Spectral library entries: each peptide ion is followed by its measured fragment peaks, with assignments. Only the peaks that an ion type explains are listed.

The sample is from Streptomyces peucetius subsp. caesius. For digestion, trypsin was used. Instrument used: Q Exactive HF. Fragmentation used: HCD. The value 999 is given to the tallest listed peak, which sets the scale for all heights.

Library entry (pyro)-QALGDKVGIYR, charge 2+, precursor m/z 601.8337
84.045 / 113 "a1"
84.081 / 310 "imm(K-17)"
86.097 / 999 "imm(L/I)"
112.087 / 71 "imm(R-17)"
136.076 / 176 "imm(Y)"
143.118 / 251 "int(LG-28)"
158.092 / 102 "y1-17"
171.113 / 137 "int(LG)"
175.119 / 676 "y1"
244.129 / 66 "int(DK)"
268.166 / 74 "a3"
286.138 / 118 "int(LGD)"
296.161 / 115 "b3"
321.157 / 83 "y2-17"
338.183 / 140 "y2"
368.231 / 77 "y6(2+)"
414.233 / 60 "int(LGDK)"
454.257 / 95 "y8(2+)"
508.288 / 625 "y4"
510.798 / 68 "y9(2+)"
592.821 / 64 "parent-18(2+)"
607.356 / 447 "y5"
695.374 / 80 "b7"
735.455 / 164 "y6"
850.478 / 69 "y7"
907.499 / 196 "y8"
Confidence in the match: very strong

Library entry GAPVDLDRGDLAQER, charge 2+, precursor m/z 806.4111
157.109 / 73 "y1-18"
158.092 / 105 "y1-17"
169.134 / 293 "int(PV-28)"
175.119 / 999 "y1"
197.129 / 193 "int(PV)"
226.120 / 287 "b3"
287.135 / 105 "y2-17"
304.160 / 79 "y2"
312.156 / 195 "int(PVD)"
472.751 / 658 "y8(2+)"
503.260 / 100 "y4"
586.806 / 855 "y10(2+)"
616.341 / 802 "y5"
733.859 / 137 "y13-17(2+)"
742.382 / 206 "y13(2+)"
770.391 / 91 "y7-18"
788.405 / 342 "y7"
797.401 / 188 "parent-18(2+)"
797.894 / 216 "parent-17(2+)"
927.452 / 114 "y8-17"
996.473 / 628 "b10"
1042.494 / 111 "y9-17"
1109.544 / 92 "b11"
1155.575 / 102 "y10-17"
1180.602 / 153 "b12"
1270.606 / 196 "y11-17"
1369.657 / 76 "y12-17"
1409.699 / 109 "a14"
1437.706 / 284 "b14"
Confidence in the match: very strong